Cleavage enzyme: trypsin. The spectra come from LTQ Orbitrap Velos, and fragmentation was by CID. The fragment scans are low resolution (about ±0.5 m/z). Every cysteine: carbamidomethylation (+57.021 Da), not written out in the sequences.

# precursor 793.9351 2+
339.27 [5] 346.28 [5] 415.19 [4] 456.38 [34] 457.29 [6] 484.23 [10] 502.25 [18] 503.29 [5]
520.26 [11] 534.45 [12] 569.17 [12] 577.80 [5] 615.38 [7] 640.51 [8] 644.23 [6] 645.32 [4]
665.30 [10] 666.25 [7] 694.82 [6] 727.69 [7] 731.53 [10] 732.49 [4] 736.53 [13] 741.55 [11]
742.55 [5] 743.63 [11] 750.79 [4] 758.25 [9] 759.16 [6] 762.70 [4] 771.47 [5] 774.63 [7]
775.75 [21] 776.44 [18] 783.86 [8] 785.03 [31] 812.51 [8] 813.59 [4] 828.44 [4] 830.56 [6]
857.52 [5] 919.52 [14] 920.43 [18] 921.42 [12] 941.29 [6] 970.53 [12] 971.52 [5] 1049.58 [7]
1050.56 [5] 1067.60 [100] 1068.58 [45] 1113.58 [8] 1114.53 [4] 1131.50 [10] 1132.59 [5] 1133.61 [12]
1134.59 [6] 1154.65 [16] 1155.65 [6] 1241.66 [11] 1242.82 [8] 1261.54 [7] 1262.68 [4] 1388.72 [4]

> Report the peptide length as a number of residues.
Residues: 16.

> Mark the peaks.
456.38 → y4
640.51 → y6 +AL
741.55 → y7 +T
812.51 → y8 +A
970.53 → y10 +GT
1067.60 → y11 +P
534.45 → y11²⁺
1154.65 → y12 +S
577.80 → y12²⁺
1241.66 → y13 +S
1388.72 → y14 +F
694.82 → y14²⁺
743.63 → y15²⁺ +P
346.28 → b3 +TPF
520.26 → b5 +SS
1131.50 → b12
1049.58 → y11-H2O
415.19 → b4-H2O
502.25 → b5-H2O
828.44 → b9-H2O
1113.58 → b12-H2O
785.03 → precursor-H2O²⁺
503.29 → b5-H2O iso1
742.55 → y7 iso1
813.59 → y8 iso1
971.52 → y10 iso1
1068.58 → y11 iso1
1132.59 → b12 iso1
1155.65 → y12 iso1
1242.82 → y13 iso1

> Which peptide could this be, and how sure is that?
#1 TPFSSPGTATALPALR (confidence 99%)

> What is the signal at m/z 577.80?
It is y12²⁺ at m/z 577.80: the last 12 residues (SPGTATALPALR), charge 2+.

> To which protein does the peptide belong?
Mucin-5B (MUC5B, Q9HC84), residues 2511 to 2526.

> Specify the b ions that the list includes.
b3, b5 and b12.

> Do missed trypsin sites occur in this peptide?
None were missed.